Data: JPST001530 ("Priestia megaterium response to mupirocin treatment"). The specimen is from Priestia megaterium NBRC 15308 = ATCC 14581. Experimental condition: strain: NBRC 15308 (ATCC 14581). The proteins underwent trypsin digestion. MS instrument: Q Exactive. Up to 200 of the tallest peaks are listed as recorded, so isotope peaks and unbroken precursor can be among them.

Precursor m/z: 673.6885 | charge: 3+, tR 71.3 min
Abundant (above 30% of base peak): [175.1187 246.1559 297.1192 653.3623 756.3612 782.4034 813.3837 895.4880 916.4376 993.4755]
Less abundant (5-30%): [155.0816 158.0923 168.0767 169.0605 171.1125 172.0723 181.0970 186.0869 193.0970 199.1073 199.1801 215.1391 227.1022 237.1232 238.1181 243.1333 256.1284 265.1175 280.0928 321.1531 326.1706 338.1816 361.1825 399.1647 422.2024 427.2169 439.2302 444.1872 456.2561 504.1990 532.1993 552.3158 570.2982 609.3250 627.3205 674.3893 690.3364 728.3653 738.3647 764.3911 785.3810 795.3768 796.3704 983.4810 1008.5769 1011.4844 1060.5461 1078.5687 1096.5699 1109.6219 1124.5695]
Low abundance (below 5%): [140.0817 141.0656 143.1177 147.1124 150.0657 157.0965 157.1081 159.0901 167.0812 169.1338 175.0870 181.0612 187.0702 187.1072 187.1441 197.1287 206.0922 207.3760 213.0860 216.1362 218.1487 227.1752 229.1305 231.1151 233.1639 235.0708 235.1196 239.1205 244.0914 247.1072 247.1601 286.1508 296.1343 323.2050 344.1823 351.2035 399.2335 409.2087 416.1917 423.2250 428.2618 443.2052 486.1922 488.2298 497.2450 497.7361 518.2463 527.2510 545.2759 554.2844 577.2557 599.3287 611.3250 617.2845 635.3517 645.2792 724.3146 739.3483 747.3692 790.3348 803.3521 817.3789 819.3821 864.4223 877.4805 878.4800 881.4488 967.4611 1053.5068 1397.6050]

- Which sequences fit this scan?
  ERAVNGEGPTLIETLTYR [99%]

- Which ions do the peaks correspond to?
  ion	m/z
y6	782.4034
y7	895.4880
y5	653.3623
b7	756.3612
y1	175.1187
b8	813.3837
b10-H2O	993.4755
y3	439.2302
y6-H2O	764.3911
internal-GPT-H2O	238.1181
y2	338.1816
y4	552.3158
b6	627.3205
y8	1008.5769
a7	728.3653
internal-PT-H2O	181.0970
internal-TL	215.1391
y2-NH3	321.1531
internal-TY-CO	237.1232
y1-NH3	158.0923
b10	1011.4844
a11	1096.5699
internal-GE-H2O	169.0605
b5	570.2982
internal-PT	199.1073
b11	1124.5695
b4	456.2561
internal-GPT	256.1284
internal-AV	171.1125
internal-LI-CO	199.1801
internal-IE	243.1333
internal-TY	265.1175
internal-NG	172.0723
internal-GP	155.0816
y3-NH3	422.2024
y9	1109.6219
internal-IET-H2O	326.1706
b8-H2O	795.3768
internal-TL-CO	187.1441
b10-H2O^2	497.2450
b2	286.1508
b10-NH3^2	497.7361
internal-IET	344.1823
internal-GE	187.0702
internal-TL-H2O	197.1287
y1-H2O	157.1081
a6	599.3287
y7-H2O	877.4805
internal-GPT-H2O 13C	239.1205
y5-H2O	635.3517
internal-AV-CO	143.1177
a4	428.2618
internal-LI	227.1752
internal-GEG	244.0914
internal-TY-H2O	247.1072
Probably co-isolated: QGQFLGCSFHPELTDDAR [z=3] - b2 186.0869, y2 246.1559, y3 361.1825, y5 577.2557, y6 690.3364, y7 819.3821, y8 916.4376